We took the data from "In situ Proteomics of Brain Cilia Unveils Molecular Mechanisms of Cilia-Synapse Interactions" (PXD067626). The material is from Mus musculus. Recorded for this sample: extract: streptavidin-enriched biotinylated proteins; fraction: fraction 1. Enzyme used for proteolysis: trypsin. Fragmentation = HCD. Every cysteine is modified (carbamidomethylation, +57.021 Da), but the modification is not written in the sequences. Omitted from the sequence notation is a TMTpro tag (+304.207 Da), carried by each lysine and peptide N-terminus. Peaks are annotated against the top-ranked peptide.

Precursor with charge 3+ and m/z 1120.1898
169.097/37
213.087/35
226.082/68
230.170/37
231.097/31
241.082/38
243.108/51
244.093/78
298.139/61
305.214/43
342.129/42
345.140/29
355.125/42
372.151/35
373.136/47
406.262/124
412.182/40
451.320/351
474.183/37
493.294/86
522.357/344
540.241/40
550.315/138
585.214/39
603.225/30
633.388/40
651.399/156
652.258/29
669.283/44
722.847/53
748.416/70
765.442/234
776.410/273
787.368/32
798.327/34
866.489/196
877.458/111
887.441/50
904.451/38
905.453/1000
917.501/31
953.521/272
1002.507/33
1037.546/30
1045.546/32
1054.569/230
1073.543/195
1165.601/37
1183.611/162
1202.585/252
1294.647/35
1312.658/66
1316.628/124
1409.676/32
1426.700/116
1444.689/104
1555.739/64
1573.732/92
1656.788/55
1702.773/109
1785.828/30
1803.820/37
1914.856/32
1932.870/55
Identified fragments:
y1	451.320
y2	522.357
y3	651.399
y4	765.442
y5	866.489
y6	953.521
y7	1054.569
y8	1183.611
y9	1312.658
y10	1426.700
y11	1555.739
y12	1656.788
y13	1785.828
y14	1914.856
b1	406.262
b2	493.294
b3	550.315
b5	776.410
b6	905.453
b7	1002.507
b8	1073.543
b9	1202.585
b10	1316.628
b11	1444.689
b12	1573.732
b13	1702.773
b14	1803.820
b15	1932.870
y3-H2O	633.388
y4-NH3	748.416
y7-NH3	1037.546
y8-H2O	1165.601
y9-H2O	1294.647
y10-NH3	1409.676
b6-H2O	887.441
a6	877.458
a8	1045.546
int(PA)	169.097
int(ET-H2O)	213.087
int(EN-H2O)	226.082
int(ET)	231.097
int(NQ)	243.108
int(EN)	244.093
int(EPA)	298.139
int(TEN)	345.140
int(ENE-H2O)	355.125
int(ENQ)	372.151
int(ENE)	373.136
int(PAEN)	412.182
int(ETEN)	474.183
int(PAENQ)	540.241
int(PAENQE)	669.283
whole tag	305.214
Best candidate: TSGPEEPAENQEETENEETSTNEAK, probability 0.99
Modified residues: only the fixed ones
Elemental formula: C124[13C]14H218N32[15N]4O60
Explained intensity: 94%
Cleavages seen: 23 of 24
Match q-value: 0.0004
Species: Mus musculus
Order not shown by the fragments: P4-E5